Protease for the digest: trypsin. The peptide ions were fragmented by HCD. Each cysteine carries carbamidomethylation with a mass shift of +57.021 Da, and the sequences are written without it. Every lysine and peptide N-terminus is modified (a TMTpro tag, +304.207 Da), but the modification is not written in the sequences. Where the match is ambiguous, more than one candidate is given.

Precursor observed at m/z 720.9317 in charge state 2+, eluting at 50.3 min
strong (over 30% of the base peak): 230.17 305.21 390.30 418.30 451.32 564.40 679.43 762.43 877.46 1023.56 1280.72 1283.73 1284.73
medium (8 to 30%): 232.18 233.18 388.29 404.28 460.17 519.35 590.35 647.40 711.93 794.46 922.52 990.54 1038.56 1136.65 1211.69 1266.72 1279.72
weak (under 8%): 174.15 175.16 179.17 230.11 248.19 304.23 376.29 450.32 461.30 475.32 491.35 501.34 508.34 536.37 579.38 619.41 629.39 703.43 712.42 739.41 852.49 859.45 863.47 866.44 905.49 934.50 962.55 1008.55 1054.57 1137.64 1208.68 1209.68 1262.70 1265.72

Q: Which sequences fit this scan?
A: LTQDDIK
Conf.: 99%

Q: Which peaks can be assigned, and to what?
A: 451.32 -> y1; 564.40 -> y2; 679.43 -> y3; 794.46 -> y4; 922.52 -> y5; 1023.56 -> y6; 418.30 -> b1; 519.35 -> b2; 647.40 -> b3; 762.43 -> b4; 877.46 -> b5; 990.54 -> b6; 905.49 -> y5-NH3; 501.34 -> b2-H2O; 629.39 -> b3-H2O; 859.45 -> b5-H2O; 390.30 -> a1; 491.35 -> a2; 619.41 -> a3; 962.55 -> a6; 711.93 -> precursor-H2O²⁺; 712.42 -> precursor-NH3²⁺; 230.11 -> int(TQ); 460.17 -> int(TQDD); 305.21 -> tag ion

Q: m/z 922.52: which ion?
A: Ion y5 is the peak at m/z 922.52: the last 5 residues (QDDIK), charge 1+.

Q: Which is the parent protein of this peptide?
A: tRNA (adenine(58)-N(1))-methyltransferase non-catalytic subunit TRM6 (TRMT6, Q9UJA5, Homo sapiens), residues 106 to 112.

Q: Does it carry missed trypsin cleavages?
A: The peptide contains none.